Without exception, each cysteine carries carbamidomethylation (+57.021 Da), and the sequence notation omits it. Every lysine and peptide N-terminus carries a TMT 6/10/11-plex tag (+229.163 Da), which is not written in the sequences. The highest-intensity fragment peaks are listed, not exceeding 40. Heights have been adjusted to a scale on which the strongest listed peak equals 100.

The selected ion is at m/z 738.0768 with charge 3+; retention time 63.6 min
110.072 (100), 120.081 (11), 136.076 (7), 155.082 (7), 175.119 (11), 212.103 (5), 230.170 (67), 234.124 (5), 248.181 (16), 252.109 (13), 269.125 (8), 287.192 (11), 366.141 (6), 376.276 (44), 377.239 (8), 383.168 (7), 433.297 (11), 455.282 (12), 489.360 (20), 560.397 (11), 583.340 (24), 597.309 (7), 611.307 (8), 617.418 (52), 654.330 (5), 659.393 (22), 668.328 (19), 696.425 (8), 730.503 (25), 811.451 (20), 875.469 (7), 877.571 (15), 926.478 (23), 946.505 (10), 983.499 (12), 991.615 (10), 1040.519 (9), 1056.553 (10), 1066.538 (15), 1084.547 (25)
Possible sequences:
- GPAQLDDGTHNFLGALK	0.99
Bonds covered: 15 of 16; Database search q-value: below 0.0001; Measured neutral mass: 2211.209 Da
Fragment assignments: Imm-H 110.072, intact tag 230.170, y4 617.418, y1 376.276, y5 730.503, b9 1084.547, b4 583.340, b7 926.478, y2 489.360, b6 811.451, b11^2 668.328, b9-H2O 1066.538, y6 877.571, internal HN 252.109, b3 455.282, b8 983.499, Imm-F 120.081, y3 560.397, b1 287.192, a9 1056.553, y7 991.615, b10^2 611.307, b5 696.425

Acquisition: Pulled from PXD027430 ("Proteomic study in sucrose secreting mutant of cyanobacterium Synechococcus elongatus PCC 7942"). The sample material stems from Synechococcus elongatus PCC 7942 = FACHB-805. Sample details: strain: PCC 7942. The peptides result from digestion with trypsin. Spectra were acquired on Q Exactive HF.